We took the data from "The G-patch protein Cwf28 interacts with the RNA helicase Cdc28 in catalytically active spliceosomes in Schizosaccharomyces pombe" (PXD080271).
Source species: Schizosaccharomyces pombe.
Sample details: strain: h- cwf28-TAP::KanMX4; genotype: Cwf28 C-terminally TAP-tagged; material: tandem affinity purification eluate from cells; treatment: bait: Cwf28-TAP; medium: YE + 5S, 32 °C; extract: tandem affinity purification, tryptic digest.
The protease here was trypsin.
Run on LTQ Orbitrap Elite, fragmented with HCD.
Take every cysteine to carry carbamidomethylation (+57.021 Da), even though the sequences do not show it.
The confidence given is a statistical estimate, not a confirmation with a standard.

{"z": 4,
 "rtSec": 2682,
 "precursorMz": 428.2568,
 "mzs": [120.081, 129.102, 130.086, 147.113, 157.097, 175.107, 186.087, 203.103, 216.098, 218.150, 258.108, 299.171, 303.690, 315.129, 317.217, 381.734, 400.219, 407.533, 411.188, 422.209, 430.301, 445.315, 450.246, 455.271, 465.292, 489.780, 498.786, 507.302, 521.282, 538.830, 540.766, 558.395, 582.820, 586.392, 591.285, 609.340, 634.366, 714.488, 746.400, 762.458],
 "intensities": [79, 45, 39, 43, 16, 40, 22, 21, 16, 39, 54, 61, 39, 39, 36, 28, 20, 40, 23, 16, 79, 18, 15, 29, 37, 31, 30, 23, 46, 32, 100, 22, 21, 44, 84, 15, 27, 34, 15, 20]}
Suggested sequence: AIHQALFSQGVLVAKK [0.55]; KAIHQALFSQGVLVAK [0.35]
The fragments do not clearly separate these candidates.
Neutral mass: 1708.998 Da
Peak labels, taking the likeliest candidate: 120.081: immonium F, 521.282: b5+, 129.102: y1-H2O+, 147.113: y1+, 130.086: y1-NH3+, 465.292: y9++, 714.488: y7+, 538.830: y10++, 634.366: b6+, 558.395: y5+, 445.315: y4+, 450.246: b4+